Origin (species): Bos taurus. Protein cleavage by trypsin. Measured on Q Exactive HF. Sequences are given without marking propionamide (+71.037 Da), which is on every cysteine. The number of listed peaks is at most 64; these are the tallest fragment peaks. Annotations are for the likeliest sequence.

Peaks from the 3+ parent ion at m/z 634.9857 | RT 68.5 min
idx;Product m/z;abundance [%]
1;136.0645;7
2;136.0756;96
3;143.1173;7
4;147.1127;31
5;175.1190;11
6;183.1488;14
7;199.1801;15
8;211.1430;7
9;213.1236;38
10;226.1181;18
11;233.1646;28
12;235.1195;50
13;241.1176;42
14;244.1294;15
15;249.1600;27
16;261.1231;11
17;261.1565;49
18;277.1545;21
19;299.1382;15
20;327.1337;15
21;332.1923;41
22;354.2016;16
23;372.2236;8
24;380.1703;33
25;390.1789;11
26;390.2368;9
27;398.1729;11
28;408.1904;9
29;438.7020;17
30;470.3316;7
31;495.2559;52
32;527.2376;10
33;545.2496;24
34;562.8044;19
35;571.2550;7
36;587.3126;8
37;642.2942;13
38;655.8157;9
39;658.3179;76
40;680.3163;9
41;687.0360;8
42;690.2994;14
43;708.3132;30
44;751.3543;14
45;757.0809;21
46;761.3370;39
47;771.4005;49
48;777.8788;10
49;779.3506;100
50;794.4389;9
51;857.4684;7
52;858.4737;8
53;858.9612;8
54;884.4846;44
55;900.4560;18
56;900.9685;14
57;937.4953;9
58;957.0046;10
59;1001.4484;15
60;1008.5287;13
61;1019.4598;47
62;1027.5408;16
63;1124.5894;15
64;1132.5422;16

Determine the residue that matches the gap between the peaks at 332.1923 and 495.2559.
Gap: 163.0636 | Match: tyrosine (Y) | Residue mass: 163.0633

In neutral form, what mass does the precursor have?
A neutral mass of 1901.935 Da follows from (m/z − 1.00728) × 3.

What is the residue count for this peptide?
It contains 15 residues.

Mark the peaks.
147.1127 (y_1 +K), 261.1565 (y_2 +N), 332.1923 (y_3 +A), 495.2559 (y_4 +Y), 658.3179 (y_5 +Y), 771.4005 (y_6 +L), 884.4846 (y_7 +L), 1027.5408 (y_8 +E[Methyl]), 1124.5894 (y_9 +P), 562.8044 (y_9++), 235.1195 (b_2 +HP), 545.2496 (b_4 +YF), 708.3132 (b_5 +Y), 779.3506 (b_6 +A), 390.1789 (b_6++), 438.7020 (b_7++ +P), 1019.4598 (b_8 +E[Methyl]), 1132.5422 (b_9 +L), 244.1294 (y_2-NH3), 380.1703 (b_3-H2O), 527.2376 (b_4-H2O), 690.2994 (b_5-H2O), 761.3370 (b_6-H2O), 1001.4484 (b_8-H2O), 680.3163 (a_5), 751.3543 (a_6), 213.1236 (internal-PE[Methyl]-CO), 241.1176 (internal-PE[Methyl]), 249.1600 (internal-LY-CO), 261.1231 (internal-PY), 277.1545 (internal-LY), 299.1382 (internal-YY-CO), 327.1337 (internal-YY), 354.2016 (internal-PE[Methyl]L), 390.2368 (internal-LLY), 398.1729 (internal-YYA), 408.1904 (internal-PYF), 571.2550 (internal-PYFY), 642.2942 (internal-PYFYA), 136.0756 (imm. Y)

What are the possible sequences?
HPYFYAPE[Methyl]LLYYANK
Certainty: 0.90

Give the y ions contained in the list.
y1, y2, y3, y4, y5, y6, y7, y8 and y9.

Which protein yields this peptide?
Albumin (ALB, P02769), residues 169 to 183.

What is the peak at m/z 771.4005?
m/z 771.4005 corresponds to y_6, i.e. the last 6 residues (LYYANK), charge 1+.